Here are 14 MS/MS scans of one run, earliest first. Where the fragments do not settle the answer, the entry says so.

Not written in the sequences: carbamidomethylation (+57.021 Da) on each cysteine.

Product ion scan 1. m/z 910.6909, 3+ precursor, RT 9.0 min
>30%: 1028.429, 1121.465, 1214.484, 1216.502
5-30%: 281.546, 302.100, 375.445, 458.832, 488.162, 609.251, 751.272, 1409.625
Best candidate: DGEGEGEGEESAGHATPAGDDDEGESPK as its M+1 isotope
Assignment confidence: 60%
Interpreted peaks: y_12 at 1216.502 | y_21++ at 1028.429 | y_23++ at 1121.465 | y_25++ at 1214.484 | b_3 at 302.100 | b_5 at 488.162

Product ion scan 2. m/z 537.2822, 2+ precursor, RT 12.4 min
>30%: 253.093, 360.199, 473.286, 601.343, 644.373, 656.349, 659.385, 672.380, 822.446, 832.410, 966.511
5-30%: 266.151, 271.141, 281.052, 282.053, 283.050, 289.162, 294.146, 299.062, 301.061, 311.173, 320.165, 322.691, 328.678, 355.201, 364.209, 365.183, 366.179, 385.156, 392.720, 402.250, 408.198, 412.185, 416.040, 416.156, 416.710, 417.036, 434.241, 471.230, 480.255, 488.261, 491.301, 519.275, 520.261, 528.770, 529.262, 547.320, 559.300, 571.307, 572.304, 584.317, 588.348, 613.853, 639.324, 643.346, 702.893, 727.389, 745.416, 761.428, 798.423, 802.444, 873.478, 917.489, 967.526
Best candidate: EAAGTPTTGLR
Assignment confidence: 99%
Interpreted peaks: y_5 at 547.320 | y_6 at 644.373 | y_6++ at 322.691 | y_7 at 745.416 | y_8 at 802.444 | y_9 at 873.478 | y_7-H2O++ at 364.209 | y_8-H2O++ at 392.720 | b_5-H2O at 412.185 | precursor-NH3++ at 528.770

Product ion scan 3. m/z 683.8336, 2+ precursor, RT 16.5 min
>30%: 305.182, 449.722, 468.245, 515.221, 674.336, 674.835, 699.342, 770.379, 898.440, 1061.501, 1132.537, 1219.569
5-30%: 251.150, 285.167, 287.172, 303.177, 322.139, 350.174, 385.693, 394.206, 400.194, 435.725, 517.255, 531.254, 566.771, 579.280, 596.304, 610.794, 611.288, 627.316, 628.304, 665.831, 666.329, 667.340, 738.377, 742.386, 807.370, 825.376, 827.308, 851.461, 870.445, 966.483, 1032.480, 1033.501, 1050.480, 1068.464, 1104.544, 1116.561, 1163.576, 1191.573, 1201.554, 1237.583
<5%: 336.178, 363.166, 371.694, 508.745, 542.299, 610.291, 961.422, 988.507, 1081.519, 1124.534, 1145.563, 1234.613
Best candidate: ELGTDTHAPGALAN
Assignment confidence: 70%
Interpreted peaks: y_6 at 542.299 | y_10 at 966.483 | y_12 at 1124.534 | b_8 at 825.376 | b_11 at 1050.480 | b_12 at 1163.576 | b_13 at 1234.613 | y_7-NH3 at 596.304 | y_13-NH3++ at 610.794 | b_8-H2O at 807.370 | b_10-H2O at 961.422 | b_11-H2O at 1032.480 | b_12-H2O at 1145.563 | precursor-H2O++ at 674.835

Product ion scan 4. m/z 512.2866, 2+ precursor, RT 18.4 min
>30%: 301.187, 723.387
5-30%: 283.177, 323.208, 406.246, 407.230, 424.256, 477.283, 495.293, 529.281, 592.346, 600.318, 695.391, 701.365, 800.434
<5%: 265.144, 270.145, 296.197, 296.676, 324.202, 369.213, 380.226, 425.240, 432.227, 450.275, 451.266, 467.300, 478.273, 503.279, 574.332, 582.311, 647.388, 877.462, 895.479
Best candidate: unassigned

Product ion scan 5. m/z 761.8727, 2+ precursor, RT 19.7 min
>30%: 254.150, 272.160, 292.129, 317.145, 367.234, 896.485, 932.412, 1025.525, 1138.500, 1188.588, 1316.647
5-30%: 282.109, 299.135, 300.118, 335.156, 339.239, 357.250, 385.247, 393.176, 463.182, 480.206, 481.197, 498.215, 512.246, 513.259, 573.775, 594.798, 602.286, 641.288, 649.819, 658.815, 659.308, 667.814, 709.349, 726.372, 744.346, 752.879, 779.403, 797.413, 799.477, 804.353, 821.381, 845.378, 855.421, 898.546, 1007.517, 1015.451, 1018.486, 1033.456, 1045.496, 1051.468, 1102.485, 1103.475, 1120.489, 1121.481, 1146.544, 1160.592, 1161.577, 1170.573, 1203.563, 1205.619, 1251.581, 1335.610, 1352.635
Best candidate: GITISTSHVEYQTS
Assignment confidence: 99%
Interpreted peaks: y_3 at 335.156 | y_4 at 498.215 | y_9 at 1051.468 | y_10 at 1138.500 | y_11 at 1251.581 | y_12 at 1352.635 | b_3 at 272.160 | b_4 at 385.247 | b_8 at 797.413 | b_9 at 896.485 | b_10 at 1025.525 | b_11 at 1188.588 | b_11++ at 594.798 | b_12 at 1316.647 | b_13++ at 709.349 | y_3-H2O at 317.145 | y_4-H2O at 480.206 | y_4-NH3 at 481.197 | y_7-H2O at 845.378 | y_8-H2O at 932.412 | y_9-H2O at 1033.456 | y_10-H2O at 1120.489 | y_10-NH3 at 1121.481 | y_12-NH3 at 1335.610 | y_12-H2O++ at 667.814 | b_3-H2O at 254.150 | b_4-H2O at 367.234 | b_8-H2O at 779.403 | b_10-H2O at 1007.517 | b_11-H2O at 1170.573 | b_12-H2O++ at 649.819 | a_4 at 357.250 | a_11 at 1160.592 | int. YQ at 292.129 | int. YQT at 393.176

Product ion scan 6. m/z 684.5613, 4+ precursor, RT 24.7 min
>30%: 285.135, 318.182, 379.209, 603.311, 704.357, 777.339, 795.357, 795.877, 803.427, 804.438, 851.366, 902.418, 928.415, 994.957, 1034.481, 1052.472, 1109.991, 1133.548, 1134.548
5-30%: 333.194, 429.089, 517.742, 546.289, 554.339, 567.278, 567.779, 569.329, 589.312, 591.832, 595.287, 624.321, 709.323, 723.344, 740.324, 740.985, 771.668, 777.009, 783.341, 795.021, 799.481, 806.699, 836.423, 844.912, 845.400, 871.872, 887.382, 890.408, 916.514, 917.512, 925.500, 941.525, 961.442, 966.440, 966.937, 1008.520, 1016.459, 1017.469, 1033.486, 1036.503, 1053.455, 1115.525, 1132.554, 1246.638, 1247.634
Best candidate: GFIAQDDGGADVFCHHTAIQTDGFR
Assignment confidence: 99%
Interpreted peaks: y_3 at 379.209 | y_5 at 595.287 | y_6 at 723.344 | y_7 at 836.423 | y_9 at 1008.520 | y_13++ at 795.357 | y_14++ at 844.912 | y_15++ at 902.418 | y_17++ at 966.440 | y_18++ at 994.957 | y_19++ at 1052.472 | y_20++ at 1109.991 | y_20+++ at 740.324 | y_22+++ at 806.699 | b_3 at 318.182 | y_17++ isotope at 966.937

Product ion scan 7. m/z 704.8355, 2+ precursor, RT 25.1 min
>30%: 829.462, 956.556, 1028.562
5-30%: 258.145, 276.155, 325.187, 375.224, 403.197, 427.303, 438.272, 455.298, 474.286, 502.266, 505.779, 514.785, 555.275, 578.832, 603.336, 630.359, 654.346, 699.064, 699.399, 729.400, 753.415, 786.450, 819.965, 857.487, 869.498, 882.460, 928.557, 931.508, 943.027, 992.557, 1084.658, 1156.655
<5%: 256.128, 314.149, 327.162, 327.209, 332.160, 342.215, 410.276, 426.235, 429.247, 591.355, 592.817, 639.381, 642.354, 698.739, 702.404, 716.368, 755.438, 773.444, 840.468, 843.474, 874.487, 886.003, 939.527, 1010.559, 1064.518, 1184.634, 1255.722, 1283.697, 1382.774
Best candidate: ALCSFNPEFRPA
Assignment confidence: 35%
Interpreted peaks: y_6 at 716.368 | y_9 at 1064.518

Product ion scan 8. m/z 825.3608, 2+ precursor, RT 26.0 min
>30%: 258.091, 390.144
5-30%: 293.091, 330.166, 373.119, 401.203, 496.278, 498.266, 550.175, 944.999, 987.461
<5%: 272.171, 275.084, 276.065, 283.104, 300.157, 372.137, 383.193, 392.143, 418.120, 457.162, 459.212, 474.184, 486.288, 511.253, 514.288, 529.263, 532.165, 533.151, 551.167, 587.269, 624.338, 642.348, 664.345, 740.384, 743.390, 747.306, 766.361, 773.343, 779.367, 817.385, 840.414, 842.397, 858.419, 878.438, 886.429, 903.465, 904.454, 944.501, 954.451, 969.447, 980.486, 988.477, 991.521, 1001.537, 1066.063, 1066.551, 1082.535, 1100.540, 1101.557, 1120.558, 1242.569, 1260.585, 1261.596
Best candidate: TLDALQTDELCPCN
Assignment confidence: 99%
Interpreted peaks: y_2 at 293.091 | y_3 at 390.144 | y_4 at 550.175 | b_3 at 330.166 | b_4 at 401.203 | b_5 at 514.288 | b_6 at 642.348 | b_7 at 743.390 | b_8 at 858.419 | b_9 at 987.461 | b_10 at 1100.540 | b_11 at 1260.585 | y_2-NH3 at 276.065 | y_3-NH3 at 373.119 | y_4-H2O at 532.165 | y_4-NH3 at 533.151 | b_4-H2O at 383.193 | b_5-H2O at 496.278 | b_6-H2O at 624.338 | b_8-H2O at 840.414 | b_9-H2O at 969.447 | b_10-H2O at 1082.535 | b_11-H2O at 1242.569 | int. CP at 258.091 | int. LDA at 300.157 | int. CPC at 418.120 | int. TDEL at 459.212 | int. QTDE at 474.184 | b_11 isotope at 1261.596

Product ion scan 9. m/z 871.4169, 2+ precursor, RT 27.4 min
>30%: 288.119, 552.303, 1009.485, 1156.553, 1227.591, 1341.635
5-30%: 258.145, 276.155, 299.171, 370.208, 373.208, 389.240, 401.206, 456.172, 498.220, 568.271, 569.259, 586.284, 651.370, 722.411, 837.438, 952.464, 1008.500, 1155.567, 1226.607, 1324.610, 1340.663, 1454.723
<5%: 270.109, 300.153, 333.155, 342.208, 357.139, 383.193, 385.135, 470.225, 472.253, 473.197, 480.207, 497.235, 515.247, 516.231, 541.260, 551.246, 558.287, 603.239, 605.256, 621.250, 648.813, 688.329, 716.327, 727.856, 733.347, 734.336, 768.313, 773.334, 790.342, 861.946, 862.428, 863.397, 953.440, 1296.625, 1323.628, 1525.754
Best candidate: SEALNAFGN[Deamidated]DAVYIEK
Assignment confidence: 99%
Interpreted peaks: y_2 at 276.155 | y_3 at 389.240 | y_4 at 552.303 | y_5 at 651.370 | y_6 at 722.411 | y_7 at 837.438 | y_8 at 952.464 | y_9 at 1009.485 | y_10 at 1156.553 | y_11 at 1227.591 | y_12 at 1341.635 | y_13 at 1454.723 | y_13++ at 727.856 | y_14 at 1525.754 | b_3 at 288.119 | b_4 at 401.206 | b_5 at 515.247 | b_6 at 586.284 | b_7 at 733.347 | y_2-H2O at 258.145 | y_12-H2O at 1323.628 | y_12-NH3 at 1324.610 | b_3-H2O at 270.109 | b_4-H2O at 383.193 | b_5-H2O at 497.235 | b_5-NH3 at 498.220 | b_6-H2O at 568.271 | b_6-NH3 at 569.259 | b_7-NH3 at 716.327 | a_4 at 373.208 | a_6 at 558.287 | int. ALN at 299.171 | int. NAF at 333.155 | int. ALNA at 370.208

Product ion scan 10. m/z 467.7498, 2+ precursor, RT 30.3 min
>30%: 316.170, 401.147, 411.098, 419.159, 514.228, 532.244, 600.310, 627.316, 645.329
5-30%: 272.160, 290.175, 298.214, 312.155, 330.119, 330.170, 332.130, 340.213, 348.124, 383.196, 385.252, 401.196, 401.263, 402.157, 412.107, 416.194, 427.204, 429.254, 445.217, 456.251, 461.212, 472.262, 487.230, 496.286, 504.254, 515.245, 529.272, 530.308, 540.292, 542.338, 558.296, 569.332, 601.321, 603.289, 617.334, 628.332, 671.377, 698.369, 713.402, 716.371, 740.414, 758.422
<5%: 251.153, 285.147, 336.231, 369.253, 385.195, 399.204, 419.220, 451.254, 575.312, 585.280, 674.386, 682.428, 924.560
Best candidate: LSEMALLAS
Assignment confidence: 95%
Interpreted peaks: y_3 at 290.175 | b_3 at 330.170 | b_4 at 461.212 | b_5 at 532.244 | b_6 at 645.329 | b_7 at 758.422 | y_3-H2O at 272.160 | y_4-H2O at 385.252 | y_7-H2O at 716.371 | b_3-H2O at 312.155 | b_6-H2O at 627.316 | b_7-H2O at 740.414 | a_5 at 504.254 | int. ALL at 298.214 | int. MAL at 316.170 | int. EMA at 332.130 | int. SEM at 348.124 | int. ALLA at 369.253 | int. MALL at 429.254 | int. EMAL at 445.217

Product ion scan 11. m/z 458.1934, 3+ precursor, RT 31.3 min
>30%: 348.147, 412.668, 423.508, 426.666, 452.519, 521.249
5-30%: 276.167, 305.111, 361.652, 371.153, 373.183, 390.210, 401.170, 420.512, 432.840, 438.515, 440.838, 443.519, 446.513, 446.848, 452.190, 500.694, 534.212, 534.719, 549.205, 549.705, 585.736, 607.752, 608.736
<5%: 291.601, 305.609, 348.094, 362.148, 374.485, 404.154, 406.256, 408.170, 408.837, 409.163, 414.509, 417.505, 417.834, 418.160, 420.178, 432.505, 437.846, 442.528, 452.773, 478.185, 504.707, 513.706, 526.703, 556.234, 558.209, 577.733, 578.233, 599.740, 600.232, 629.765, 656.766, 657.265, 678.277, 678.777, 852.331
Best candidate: NFYFLEMNTR with a calcium ion in place of two protons (+37.947 Da) (unlocalised)
Assignment confidence: 90%
Interpreted peaks: y_2 at 276.167 | y_3 at 390.210 | y_4 at 521.249 | y_6++ at 401.170 | y_8++ at 556.234 | y_9++ at 629.765 | y_9+++ at 420.178 | b_6 at 852.331 | y_3-NH3 at 373.183 | precursor-H2O+++ at 452.190 | precursor-NH3+++ at 452.519 | y_9+++ isotope at 420.512

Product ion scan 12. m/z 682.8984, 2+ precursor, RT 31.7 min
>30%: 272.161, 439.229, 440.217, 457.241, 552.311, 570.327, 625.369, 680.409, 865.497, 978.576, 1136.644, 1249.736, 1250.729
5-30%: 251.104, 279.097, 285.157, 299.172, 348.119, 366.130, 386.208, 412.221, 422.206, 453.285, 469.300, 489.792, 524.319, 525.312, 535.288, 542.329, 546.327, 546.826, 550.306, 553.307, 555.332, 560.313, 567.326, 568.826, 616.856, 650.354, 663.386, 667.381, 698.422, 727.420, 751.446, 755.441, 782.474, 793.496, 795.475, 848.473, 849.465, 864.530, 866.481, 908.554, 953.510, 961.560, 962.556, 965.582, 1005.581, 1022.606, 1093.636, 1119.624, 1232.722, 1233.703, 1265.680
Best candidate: SALNALKGPLGNLP
Assignment confidence: 99%
Interpreted peaks: y_7 at 667.381 | y_8 at 795.475 | y_9 at 908.554 | y_11 at 1093.636 | b_3 at 272.161 | b_4 at 386.208 | b_5 at 457.241 | b_6 at 570.327 | b_7 at 698.422 | b_8 at 755.441 | b_10 at 965.582 | b_11 at 1022.606 | b_12 at 1136.644 | b_12++ at 568.826 | b_13 at 1249.736 | b_13++ at 625.369 | y_7-NH3 at 650.354 | b_5-H2O at 439.229 | b_5-NH3 at 440.217 | b_6-H2O at 552.311 | b_6-NH3 at 553.307 | b_7-H2O at 680.409 | b_11-NH3 at 1005.581 | b_12-NH3 at 1119.624 | b_12-NH3++ at 560.313 | b_13-NH3++ at 616.856 | a_6 at 542.329 | int. LGN at 285.157 | int. ALN at 299.172 | b_13 isotope at 1250.729

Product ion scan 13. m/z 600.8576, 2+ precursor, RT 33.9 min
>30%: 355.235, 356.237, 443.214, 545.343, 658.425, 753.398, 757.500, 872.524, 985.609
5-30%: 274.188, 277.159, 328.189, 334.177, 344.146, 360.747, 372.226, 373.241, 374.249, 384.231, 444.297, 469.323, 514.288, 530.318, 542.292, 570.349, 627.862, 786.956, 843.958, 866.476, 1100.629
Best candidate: VDLDVLTGIVR as its M+1 isotope
Assignment confidence: 99%
Interpreted peaks: y_2 at 274.188 | y_4 at 444.297 | y_5 at 545.343 | y_6 at 658.425 | y_7 at 757.500 | y_8 at 872.524 | y_9 at 985.609 | y_10 at 1100.629 | b_3 at 328.189 | b_4 at 443.214 | b_5 at 542.292 | a_5 at 514.288 | int. DLD at 344.146

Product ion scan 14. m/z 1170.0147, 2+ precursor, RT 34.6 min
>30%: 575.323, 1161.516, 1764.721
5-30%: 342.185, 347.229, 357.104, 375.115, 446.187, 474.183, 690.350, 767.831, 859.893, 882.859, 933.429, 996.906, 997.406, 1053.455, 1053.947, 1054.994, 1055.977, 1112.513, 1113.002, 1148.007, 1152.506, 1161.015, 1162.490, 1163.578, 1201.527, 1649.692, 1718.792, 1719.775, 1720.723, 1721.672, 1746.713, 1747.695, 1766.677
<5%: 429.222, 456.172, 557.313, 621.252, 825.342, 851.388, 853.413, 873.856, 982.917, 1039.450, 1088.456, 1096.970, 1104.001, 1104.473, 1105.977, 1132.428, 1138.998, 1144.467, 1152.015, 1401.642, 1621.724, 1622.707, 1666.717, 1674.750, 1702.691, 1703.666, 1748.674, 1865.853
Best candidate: no peptide assigned

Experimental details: The origin of the sample is Myxococcus xanthus DK 1622. Sample conditions: strain: DK1622 background; material: cells. The protein sample was treated with trypsin for digestion. Acquisition details: instrument Orbitrap Exploris 480, fragmentation HCD.